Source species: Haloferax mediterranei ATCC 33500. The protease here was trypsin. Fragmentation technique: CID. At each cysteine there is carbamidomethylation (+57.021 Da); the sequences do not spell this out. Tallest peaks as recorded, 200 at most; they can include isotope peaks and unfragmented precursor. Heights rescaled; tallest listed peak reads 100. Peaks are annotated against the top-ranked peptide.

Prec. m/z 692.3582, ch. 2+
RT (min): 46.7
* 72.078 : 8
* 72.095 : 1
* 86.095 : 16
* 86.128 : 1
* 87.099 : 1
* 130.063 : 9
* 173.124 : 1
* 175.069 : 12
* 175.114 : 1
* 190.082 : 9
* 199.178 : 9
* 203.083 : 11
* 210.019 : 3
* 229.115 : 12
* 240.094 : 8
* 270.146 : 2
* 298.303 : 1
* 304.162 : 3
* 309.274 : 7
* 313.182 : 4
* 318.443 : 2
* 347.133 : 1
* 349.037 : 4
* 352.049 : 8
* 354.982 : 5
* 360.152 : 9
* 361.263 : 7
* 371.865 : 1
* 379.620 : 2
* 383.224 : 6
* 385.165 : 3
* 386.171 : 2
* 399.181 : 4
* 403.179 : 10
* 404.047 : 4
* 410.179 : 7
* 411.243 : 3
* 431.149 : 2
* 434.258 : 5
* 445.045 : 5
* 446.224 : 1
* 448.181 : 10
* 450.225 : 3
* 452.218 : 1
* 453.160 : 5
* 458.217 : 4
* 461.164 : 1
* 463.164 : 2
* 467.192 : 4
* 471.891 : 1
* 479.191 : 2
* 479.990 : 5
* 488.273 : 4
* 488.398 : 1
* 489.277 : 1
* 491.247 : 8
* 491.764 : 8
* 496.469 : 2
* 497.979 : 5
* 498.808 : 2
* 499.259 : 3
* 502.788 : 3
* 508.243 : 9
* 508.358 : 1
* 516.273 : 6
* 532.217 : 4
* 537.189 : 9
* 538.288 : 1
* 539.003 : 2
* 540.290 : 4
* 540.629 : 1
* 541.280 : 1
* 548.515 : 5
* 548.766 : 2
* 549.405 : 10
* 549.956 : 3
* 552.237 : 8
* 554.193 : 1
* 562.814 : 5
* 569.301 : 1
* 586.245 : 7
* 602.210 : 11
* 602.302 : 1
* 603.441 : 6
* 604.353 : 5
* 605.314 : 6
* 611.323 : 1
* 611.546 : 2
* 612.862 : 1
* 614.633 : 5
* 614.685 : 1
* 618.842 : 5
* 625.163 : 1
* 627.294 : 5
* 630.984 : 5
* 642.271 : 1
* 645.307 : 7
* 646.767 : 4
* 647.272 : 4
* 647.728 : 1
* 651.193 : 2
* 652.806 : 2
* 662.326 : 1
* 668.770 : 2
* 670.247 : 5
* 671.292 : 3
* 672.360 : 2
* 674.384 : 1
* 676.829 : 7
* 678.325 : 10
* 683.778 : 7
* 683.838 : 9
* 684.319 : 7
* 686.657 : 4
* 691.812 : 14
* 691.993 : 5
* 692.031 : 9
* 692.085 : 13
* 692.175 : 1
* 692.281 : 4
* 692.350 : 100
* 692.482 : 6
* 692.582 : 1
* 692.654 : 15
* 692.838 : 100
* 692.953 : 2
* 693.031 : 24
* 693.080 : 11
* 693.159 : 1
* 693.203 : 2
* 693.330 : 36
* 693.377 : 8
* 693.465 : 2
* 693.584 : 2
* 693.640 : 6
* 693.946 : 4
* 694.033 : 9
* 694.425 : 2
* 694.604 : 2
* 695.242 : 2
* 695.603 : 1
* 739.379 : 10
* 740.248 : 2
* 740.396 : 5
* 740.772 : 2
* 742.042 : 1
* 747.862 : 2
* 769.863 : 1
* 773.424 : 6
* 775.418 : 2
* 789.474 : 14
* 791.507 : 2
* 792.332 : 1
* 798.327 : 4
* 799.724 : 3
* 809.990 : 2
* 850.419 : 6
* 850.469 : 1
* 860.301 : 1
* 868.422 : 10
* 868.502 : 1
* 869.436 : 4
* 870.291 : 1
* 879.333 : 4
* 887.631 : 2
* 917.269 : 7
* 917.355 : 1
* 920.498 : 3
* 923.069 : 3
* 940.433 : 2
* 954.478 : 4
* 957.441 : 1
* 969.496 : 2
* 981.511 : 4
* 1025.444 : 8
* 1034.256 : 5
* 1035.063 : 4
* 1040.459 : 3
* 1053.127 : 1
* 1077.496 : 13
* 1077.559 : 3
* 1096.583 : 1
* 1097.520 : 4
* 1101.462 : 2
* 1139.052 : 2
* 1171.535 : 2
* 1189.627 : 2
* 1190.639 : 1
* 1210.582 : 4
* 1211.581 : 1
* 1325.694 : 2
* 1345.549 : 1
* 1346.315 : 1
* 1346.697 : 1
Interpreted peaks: 72.078 is imm(V), 86.095 is imm(L/I), 87.099 is imm(L/I) M+1, 175.069 is b2, 270.146 is b3-H2O, 385.165 is b4-H2O, 386.171 is b4-H2O M+1, 403.179 is b4, 411.243 is y3, 488.273 is a5, 489.277 is a5 M+1, 491.247 is y9^2+, 516.273 is b5, 540.290 is y4, 548.766 is y10^2+, 605.314 is y11^2+, 611.323 is y5, 627.294 is b6-H2O, 645.307 is b6, 683.838 is prec-NH3^2+, 684.319 is b7-H2O, 739.379 is y7, 850.419 is y8-H2O, 868.422 is y8, 981.511 is y9
Peptide candidates:
#1 SSLDIEGAAEHVR, high
Precursor error: +16.5 ppm
Backbone bonds with an ion: 8 of 12
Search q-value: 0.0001
Source protein: Uncharacterized protein (HFX_0482, I3R1V4)
Residues: 57-69
Neutral mass: 1382.702 Da